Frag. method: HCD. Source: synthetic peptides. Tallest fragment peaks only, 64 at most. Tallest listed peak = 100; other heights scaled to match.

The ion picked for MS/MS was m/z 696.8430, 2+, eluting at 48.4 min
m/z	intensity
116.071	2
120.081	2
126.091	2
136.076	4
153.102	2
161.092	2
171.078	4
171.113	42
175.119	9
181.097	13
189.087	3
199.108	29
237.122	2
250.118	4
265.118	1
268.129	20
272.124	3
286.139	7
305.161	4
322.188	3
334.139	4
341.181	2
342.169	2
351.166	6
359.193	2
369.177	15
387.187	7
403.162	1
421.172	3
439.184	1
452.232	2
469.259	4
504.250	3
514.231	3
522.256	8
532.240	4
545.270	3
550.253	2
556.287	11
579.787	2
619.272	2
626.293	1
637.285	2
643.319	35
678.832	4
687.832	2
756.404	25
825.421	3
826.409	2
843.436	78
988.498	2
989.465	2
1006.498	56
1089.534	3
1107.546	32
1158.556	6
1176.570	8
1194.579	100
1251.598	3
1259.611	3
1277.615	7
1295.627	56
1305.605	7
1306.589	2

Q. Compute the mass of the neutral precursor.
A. 1391.671 Da, where the mass equals 2 times (m/z − 1.00728).

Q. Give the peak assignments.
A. [(1194.579, "y10"), (843.436, "y7"), (1295.627, "y11"), (1006.498, "y8"), (171.113, "a2"), (643.319, "y5"), (1107.546, "y9"), (199.108, "b2"), (756.404, "y6"), (268.129, "b3-H2O"), (369.177, "b4-H2O"), (181.097, "b2-H2O"), (556.287, "y4"), (175.119, "y1"), (1176.570, "y10-H2O"), (522.256, "a5"), (387.187, "b4"), (286.139, "b3"), (1277.615, "y11-H2O"), (136.076, "Imm-Y"), (305.161, "y2-NH3"), (469.259, "y3"), (532.240, "b5-H2O"), (171.078, "int. TS-H2O"), (545.270, "y9-H2O++"), (1089.534, "y9-H2O"), (825.421, "y7-H2O"), (322.188, "y2"), (189.087, "int. TS"), (988.498, "y8-H2O"), (619.272, "b6-H2O"), (452.232, "y3-NH3"), (120.081, "Imm-F"), (237.122, "int. TY-CO"), (161.092, "int. TS-CO"), (687.832, "parent-H2O++"), (989.465, "y8-NH3"), (826.409, "y7-NH3"), (550.253, "b5"), (359.193, "a4"), (637.285, "b6"), (626.293, "y5-NH3"), (439.184, "int. STYS"), (265.118, "int. TY")]

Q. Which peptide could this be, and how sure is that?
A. PTSTYSLSSFFR - 99%

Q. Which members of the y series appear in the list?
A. y1, y2, y3, y4, y5, y6, y7, y8, y9, y10 and y11.

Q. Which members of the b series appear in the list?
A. b2, b3, b4, b5 and b6.

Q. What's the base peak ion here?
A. The peak at m/z 1194.579 is the ion y10, which here means the last 10 residues (STYSLSSFFR), charge 1+.